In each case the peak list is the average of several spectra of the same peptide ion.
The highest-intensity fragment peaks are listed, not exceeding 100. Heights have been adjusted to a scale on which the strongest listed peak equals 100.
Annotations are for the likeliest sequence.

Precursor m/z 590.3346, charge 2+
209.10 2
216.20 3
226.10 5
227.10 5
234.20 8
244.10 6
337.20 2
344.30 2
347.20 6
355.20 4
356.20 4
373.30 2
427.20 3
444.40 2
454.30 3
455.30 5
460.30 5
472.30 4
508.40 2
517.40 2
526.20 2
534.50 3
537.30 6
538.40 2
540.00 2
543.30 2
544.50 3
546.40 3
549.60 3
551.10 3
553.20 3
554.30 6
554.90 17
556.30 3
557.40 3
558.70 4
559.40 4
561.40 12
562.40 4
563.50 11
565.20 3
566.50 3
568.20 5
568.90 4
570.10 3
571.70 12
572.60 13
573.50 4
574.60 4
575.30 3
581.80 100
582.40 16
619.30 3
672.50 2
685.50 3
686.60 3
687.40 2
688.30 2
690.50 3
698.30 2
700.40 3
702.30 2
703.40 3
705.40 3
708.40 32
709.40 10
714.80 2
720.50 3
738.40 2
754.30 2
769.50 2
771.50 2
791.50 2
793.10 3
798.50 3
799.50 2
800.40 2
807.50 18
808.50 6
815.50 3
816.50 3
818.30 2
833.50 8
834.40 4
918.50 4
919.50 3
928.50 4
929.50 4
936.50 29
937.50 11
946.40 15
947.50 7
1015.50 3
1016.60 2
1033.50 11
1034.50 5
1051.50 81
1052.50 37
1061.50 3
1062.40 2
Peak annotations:
234.20: y2
347.20: y3
460.30: y4
561.40: y5
708.40: y6
807.50: y7
936.50: y8
1051.50: y9
244.10: b2
472.30: b4
619.30: b5
833.50: b7
946.40: b8
1033.50: b9
543.30: y5-H2O
226.10: b2-H2O
356.20: b3-NH3
454.30: b4-H2O
702.30: b6-H2O
703.40: b6-NH3
815.50: b7-H2O
928.50: b8-H2O
929.50: b8-NH3
1015.50: b9-H2O
562.40: y5 isotope
709.40: y6 isotope
808.50: y7 isotope
834.40: b7 isotope
937.50: y8 isotope
947.50: b8 isotope
1052.50: y9 isotope
Best candidate: KDEVFTLLSK
Assignment confidence: very high, 99%
Mods: none | Calculated monoisotopic mass: 1178.6547 Da | Intensity explained: 50% | Taxon: Schizosaccharomyces pombe

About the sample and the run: The analysed material came from Schizosaccharomyces pombe. Fragmentation technique: CID. Fragment m/z values are accurate only to about 0.5.